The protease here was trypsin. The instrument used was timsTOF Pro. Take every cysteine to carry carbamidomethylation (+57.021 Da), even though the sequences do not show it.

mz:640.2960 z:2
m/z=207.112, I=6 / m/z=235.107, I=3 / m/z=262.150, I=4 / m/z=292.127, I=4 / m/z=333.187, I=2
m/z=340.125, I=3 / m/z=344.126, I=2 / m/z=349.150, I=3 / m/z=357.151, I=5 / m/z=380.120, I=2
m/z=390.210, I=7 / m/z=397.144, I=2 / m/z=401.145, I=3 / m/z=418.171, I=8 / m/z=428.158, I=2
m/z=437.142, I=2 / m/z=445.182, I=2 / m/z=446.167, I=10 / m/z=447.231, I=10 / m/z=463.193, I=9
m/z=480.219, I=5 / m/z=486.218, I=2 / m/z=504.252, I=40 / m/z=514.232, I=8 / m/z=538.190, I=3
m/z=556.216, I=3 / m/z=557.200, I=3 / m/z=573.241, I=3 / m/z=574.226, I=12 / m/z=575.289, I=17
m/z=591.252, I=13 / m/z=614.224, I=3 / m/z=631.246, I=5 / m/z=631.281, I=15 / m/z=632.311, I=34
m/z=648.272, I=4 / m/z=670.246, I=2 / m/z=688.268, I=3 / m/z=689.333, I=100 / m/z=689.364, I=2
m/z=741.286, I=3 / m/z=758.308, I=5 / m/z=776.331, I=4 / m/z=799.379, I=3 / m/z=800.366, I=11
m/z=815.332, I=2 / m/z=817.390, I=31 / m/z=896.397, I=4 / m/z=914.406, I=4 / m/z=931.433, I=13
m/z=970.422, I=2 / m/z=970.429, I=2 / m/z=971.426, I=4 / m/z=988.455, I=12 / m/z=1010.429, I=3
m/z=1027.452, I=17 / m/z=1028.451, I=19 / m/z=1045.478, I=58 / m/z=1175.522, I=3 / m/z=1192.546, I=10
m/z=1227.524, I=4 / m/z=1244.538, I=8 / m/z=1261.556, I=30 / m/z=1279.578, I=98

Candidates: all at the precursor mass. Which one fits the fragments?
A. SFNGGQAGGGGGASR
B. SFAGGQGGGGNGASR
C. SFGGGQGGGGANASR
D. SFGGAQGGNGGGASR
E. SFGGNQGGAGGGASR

Candidate E. Match counts for b and y ions: 15 for A, 8 for B, 15 for C, 13 for D and 20 for E.

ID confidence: 0.90
Fragment annotation: 207.112 [a2], 235.107 [b2], 262.150 [y2], 292.127 [b3], 333.187 [y3], 349.150 [b4], 357.151 [internal GGNQ], 390.210 [y4], 445.182 [b5-H2O], 446.167 [b5-NH3], 447.231 [y5], 463.193 [b5], 486.218 [y12-NH3 2+], 504.252 [y6], 514.232 [y13-H2O 2+], 573.241 [b6-H2O], 574.226 [b6-NH3], 575.289 [y7], 591.252 [b6], 631.246 [b7-NH3], 631.281 [p-H2O 2+], 632.311 [y8], 648.272 [b7], 688.268 [b8-NH3], 689.333 [y9], 776.331 [b9], 799.379 [y10-H2O], 800.366 [y10-NH3], 817.390 [y10], 914.406 [y11-NH3], 931.433 [y11], 971.426 [y12-NH3], 988.455 [y12], 1028.451 [y13-NH3], 1045.478 [y13], 1175.522 [y14-NH3], 1192.546 [y14], 1279.578 [p]